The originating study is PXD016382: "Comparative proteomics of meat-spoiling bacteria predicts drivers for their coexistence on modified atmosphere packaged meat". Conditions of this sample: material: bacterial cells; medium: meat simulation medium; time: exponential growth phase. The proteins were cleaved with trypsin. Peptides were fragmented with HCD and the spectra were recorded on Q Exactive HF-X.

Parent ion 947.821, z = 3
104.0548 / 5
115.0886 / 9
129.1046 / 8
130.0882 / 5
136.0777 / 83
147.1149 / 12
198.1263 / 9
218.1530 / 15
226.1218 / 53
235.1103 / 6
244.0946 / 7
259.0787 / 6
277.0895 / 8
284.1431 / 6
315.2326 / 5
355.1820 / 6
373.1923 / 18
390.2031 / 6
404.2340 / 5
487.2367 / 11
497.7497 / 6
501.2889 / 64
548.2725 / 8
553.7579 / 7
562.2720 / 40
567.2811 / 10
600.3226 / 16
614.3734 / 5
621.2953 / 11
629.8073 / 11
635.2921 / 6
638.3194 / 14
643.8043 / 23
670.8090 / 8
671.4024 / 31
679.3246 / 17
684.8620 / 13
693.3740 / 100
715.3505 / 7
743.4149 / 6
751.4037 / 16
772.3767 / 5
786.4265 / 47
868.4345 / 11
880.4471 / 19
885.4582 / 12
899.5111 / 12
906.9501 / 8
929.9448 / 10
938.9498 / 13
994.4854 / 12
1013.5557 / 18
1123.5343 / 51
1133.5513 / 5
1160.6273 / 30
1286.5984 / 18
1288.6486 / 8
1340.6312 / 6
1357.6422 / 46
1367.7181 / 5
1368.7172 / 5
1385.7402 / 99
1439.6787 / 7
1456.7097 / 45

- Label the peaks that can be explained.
  - y(1) +K, 147.1149
- y(2) +A, 218.1530
- y(3) +W, 404.2340
- y(4) +P, 501.2889
- y(5) +L, 614.3734
- y(6) +G, 671.4024
- y(7) +N[Deamidated], 786.4265
- y(8) +L, 899.5111
- y(9) +N, 1013.5557
- y(10) +F, 1160.6273
- y(12) +PQ, 1385.7402
- y(12)^2, 693.3740
- b(5), 567.2811
- b(5)^2, 284.1431
- b(6) +A, 638.3194
- b(7) +L, 751.4037
- b(8) +E, 880.4471
- b(9) +N, 994.4854
- b(9)^2, 497.7497
- b(10) +E, 1123.5343
- b(10)^2, 562.2720
- b(11) +Y, 1286.5984
- b(11)^2, 643.8043
- b(12) +A, 1357.6422
- b(12)^2, 679.3246
- b(13) +V, 1456.7097
- y(1)-H2O, 129.1046
- y(1)-NH3, 130.0882
- y(12)-NH3, 1368.7172
- y(12)-NH3^2, 684.8620
- b(6)-NH3, 621.2953
- b(10)-NH3^2, 553.7579
- b(11)-NH3^2, 635.2921
- b(12)-NH3^2, 670.8090
- b(13)-NH3, 1439.6787
- internal-PQ-CO, 198.1263
- internal-PQ, 226.1218
- internal-YA, 235.1103
- internal-EN, 244.0946
- internal-PWA, 355.1820
- internal-PQF, 373.1923
- internal-PQFN, 487.2367
- internal-PQFNL, 600.3226
- internal-PQFNLN[Deamidated], 715.3505
- immonium M, 104.0548
- immonium Y, 136.0777

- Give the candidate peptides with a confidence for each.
  AMLNHALENEYAVPQFNLN[Deamidated]GLPWAK - almost certain, 99%

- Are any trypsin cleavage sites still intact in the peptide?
  Missed sites: 0.

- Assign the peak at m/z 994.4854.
  You are looking at b(9) at m/z 994.4854, which corresponds to the first 9 residues (AMLNHALEN), charge 1+.

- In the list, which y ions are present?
  y1, y2, y3, y4, y5, y6, y7, y8, y9, y10 and y12.